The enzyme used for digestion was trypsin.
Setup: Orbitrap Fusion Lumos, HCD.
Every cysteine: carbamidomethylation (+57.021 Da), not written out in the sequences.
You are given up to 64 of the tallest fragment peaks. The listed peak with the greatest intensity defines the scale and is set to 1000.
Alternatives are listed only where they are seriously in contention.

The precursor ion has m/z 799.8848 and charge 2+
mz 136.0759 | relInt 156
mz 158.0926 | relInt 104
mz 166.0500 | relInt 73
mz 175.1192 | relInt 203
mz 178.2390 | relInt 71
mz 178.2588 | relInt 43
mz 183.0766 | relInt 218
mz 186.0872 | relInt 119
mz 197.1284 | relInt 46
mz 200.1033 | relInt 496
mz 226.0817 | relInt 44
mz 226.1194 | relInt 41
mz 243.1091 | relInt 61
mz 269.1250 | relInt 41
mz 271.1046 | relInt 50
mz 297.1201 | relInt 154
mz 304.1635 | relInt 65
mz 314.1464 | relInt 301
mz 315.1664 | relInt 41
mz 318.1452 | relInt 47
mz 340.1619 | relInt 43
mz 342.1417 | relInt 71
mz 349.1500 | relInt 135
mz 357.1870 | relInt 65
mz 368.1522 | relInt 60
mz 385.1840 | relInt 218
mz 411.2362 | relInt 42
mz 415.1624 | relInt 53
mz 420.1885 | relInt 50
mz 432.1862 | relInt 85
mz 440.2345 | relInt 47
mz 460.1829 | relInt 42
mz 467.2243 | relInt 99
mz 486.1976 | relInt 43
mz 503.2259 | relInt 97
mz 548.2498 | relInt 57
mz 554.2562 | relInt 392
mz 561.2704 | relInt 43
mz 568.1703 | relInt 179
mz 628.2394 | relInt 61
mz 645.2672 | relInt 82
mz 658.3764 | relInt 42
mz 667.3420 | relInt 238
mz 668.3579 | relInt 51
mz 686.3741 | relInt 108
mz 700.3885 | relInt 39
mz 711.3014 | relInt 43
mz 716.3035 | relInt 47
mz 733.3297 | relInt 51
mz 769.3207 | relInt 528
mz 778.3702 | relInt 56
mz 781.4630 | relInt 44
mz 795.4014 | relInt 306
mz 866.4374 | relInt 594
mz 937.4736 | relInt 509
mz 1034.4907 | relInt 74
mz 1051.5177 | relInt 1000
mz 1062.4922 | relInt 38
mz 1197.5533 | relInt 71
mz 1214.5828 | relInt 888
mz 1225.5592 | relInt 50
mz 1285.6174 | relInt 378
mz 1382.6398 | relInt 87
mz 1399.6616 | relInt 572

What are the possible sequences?
AQNAYNAAQISYER
P(correct): 99%

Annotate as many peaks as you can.
136.0759 (immonium Y); 158.0926 (y1-NH3); 175.1192 (y1); 183.0766 (b2-NH3); 186.0872 (internal NA); 200.1033 (b2); 243.1091 (internal QN); 297.1201 (b3-NH3); 304.1635 (y2); 314.1464 (b3); 349.1500 (internal NAY); 357.1870 (a4); 385.1840 (b4); 420.1885 (internal AYNA); 467.2243 (y3); 548.2498 (b5); 554.2562 (y4); 645.2672 (b6-NH3); 667.3420 (y5); 716.3035 (b7-NH3); 733.3297 (b7); 778.3702 (y6-NH3); 795.4014 (y6); 866.4374 (y7); 937.4736 (y8); 1034.4907 (y9-NH3); 1051.5177 (y9); 1197.5533 (y10-NH3); 1214.5828 (y10); 1285.6174 (y11); 1382.6398 (y12-NH3); 1399.6616 (y12)

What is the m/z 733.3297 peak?
That's b7 at m/z 733.3297, in other words the first 7 residues (AQNAYNA), charge 1+.

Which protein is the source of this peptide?
Secretion protein HlyD (Moth_2328, Q2RG24), residues 198 to 211; the same sequence is also encoded elsewhere (other genes: 1).